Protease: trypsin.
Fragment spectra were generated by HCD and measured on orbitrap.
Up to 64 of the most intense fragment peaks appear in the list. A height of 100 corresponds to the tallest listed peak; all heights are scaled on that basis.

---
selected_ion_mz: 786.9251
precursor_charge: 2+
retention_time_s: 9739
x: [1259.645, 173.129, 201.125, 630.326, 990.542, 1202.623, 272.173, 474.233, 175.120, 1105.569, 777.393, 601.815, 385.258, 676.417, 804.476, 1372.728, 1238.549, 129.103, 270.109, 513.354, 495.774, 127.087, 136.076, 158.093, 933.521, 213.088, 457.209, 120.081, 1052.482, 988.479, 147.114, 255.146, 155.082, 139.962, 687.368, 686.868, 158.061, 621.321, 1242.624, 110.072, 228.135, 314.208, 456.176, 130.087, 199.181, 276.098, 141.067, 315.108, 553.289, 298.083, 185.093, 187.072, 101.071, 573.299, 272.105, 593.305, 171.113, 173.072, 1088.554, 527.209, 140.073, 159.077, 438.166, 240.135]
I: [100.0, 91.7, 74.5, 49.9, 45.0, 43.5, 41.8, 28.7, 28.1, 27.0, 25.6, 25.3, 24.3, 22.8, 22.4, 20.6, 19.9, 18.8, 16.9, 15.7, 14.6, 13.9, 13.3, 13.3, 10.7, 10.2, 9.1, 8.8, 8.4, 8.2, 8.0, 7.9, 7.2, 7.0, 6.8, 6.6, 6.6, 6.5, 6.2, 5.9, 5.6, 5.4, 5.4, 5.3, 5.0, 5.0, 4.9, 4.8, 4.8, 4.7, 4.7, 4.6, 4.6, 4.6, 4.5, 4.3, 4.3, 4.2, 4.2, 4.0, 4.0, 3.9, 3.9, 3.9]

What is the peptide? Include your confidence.
SLIGPDGEQYKLPR (very high, 99%)

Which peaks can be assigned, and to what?
1259.645,y11
173.129,a2
201.125,b2
630.326,y11^2+
990.542,y8
1202.623,y10
272.173,y2
175.120,y1
1105.569,y9
601.815,y10^2+
385.258,y3
676.417,y5
804.476,y6
1372.728,y12
270.109,internal GPD
513.354,y4
495.774,y8^2+
127.087,internal GP-CO
136.076,Y immonium
158.093,y1-NH3
933.521,y7
213.088,internal PD
255.146,y2-NH3
155.082,internal GP
687.368,y12^2+ isotope
686.868,y12^2+
621.321,y11-H2O^2+
1242.624,y11-NH3
314.208,b3
553.289,y9^2+
185.093,internal PD-CO
187.072,internal GE
101.071,Q immonium
593.305,y10-NH3^2+
171.113,internal IG
527.209,internal PDGEQ
159.077,internal GE-CO

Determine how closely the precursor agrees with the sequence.
The expected m/z is 786.9227, making the error +3.1 ppm.

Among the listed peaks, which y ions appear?
y1, y2, y3, y4, y5, y6, y7, y8, y9, y10, y11 and y12.

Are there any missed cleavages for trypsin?
1 left uncut: after K11.